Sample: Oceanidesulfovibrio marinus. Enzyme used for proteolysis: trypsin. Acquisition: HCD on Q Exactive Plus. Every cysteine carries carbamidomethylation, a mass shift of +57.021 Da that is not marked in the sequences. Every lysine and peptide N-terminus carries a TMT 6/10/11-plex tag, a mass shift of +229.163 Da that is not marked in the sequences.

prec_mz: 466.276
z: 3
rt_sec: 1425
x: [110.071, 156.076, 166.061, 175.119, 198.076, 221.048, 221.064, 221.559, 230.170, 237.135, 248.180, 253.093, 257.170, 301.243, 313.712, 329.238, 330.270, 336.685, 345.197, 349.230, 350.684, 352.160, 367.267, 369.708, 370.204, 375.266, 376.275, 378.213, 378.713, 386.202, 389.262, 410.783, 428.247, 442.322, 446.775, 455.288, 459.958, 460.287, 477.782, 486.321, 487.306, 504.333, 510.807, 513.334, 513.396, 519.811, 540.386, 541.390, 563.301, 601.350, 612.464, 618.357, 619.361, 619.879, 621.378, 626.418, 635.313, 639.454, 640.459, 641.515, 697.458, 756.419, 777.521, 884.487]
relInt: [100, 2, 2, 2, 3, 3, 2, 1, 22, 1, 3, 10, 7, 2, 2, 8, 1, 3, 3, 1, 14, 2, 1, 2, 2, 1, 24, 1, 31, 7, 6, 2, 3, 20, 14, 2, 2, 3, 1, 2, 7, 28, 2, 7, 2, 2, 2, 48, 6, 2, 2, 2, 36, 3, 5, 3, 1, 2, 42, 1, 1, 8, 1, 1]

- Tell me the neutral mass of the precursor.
  A neutral mass of 1395.806 Da follows from (m/z − 1.00728) × 3.

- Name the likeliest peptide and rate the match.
  N[+0.9840]AFHALHK
Probability correct: 98%

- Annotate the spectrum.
  376.275 -> y1; 513.334 -> y2; 257.170 -> y2^2; 626.418 -> y3; 313.712 -> y3^2; 697.458 -> y4; 349.230 -> y4^2; 345.197 -> b1; 563.301 -> b3; 350.684 -> b4^2; 386.202 -> b5^2; 884.487 -> b6; 110.071 -> immonium H; 230.170 -> cleaved tag

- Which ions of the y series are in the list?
  y1, y2, y3 and y4.